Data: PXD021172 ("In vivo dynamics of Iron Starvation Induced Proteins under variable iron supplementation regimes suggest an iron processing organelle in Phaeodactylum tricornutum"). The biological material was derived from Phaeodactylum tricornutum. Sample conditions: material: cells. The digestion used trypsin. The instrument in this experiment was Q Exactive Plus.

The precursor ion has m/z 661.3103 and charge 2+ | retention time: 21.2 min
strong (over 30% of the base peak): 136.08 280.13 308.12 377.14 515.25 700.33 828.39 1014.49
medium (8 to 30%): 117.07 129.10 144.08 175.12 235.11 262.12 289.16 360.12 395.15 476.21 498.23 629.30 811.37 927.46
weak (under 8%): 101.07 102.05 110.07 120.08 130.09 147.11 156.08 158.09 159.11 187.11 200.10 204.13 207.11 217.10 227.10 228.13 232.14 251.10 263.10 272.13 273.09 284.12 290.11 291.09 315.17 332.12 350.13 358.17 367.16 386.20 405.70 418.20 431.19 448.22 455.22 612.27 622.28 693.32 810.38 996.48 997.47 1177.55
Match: (+57.02)-SYSVQANPEGGR
Confidence: 80%
Precursor neutral mass: 1320.606 Da
Identified fragments:
175.12 → y1
232.14 → y2
289.16 → y3
418.20 → y4
515.25 → y5
629.30 → y6
700.33 → y7
828.39 → y8
927.46 → y9
1014.49 → y10
1177.55 → y11
308.12 → b2
395.15 → b3
622.28 → b5
693.32 → b6
158.09 → y1-NH3
272.13 → y3-NH3
498.23 → y5-NH3
612.27 → y6-NH3
810.38 → y8-H2O
811.37 → y8-NH3
405.70 → y8-H2O++
455.22 → y9-H2O++
996.48 → y10-H2O
997.47 → y10-NH3
290.11 → b2-H2O
377.14 → b3-H2O
476.21 → b4-H2O
117.07 → a1
280.13 → a2
367.16 → a3
159.11 → SV-CO internal
187.11 → SV internal
200.10 → QA internal
227.10 → PE internal
228.13 → VQ internal
251.10 → YS internal
284.12 → PEG internal
315.17 → SVQ internal
386.20 → SVQA internal
101.07 → immonium Q
102.05 → immonium E
136.08 → immonium Y